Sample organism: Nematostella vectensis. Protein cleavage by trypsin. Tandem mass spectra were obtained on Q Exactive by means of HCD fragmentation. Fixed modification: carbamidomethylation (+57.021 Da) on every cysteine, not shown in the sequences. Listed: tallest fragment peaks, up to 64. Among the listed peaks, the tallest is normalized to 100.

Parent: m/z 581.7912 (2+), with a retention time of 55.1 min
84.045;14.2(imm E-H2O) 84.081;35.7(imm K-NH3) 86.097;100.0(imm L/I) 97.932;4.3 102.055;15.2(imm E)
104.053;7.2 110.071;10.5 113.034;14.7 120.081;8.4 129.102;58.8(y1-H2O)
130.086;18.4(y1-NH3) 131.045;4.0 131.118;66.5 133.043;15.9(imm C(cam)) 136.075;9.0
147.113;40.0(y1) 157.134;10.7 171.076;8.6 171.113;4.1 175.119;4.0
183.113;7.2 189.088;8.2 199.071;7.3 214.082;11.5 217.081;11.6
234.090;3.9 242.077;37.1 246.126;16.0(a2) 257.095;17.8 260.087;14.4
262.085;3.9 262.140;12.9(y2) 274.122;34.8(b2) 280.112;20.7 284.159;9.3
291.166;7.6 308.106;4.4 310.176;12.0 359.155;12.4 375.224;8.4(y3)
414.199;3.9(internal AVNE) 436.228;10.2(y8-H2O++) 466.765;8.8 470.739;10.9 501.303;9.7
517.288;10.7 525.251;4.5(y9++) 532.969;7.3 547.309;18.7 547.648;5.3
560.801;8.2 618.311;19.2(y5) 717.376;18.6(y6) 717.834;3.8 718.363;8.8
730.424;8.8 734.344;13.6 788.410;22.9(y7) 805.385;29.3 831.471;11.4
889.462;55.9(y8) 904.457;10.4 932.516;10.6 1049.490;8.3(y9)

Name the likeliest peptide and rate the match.
LCTAVNEIDK
Confidence: near certain

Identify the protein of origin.
Three-domain arginine kinase (I0FXI8), residues 618 to 627 (other genes whose proteins hold it: 1).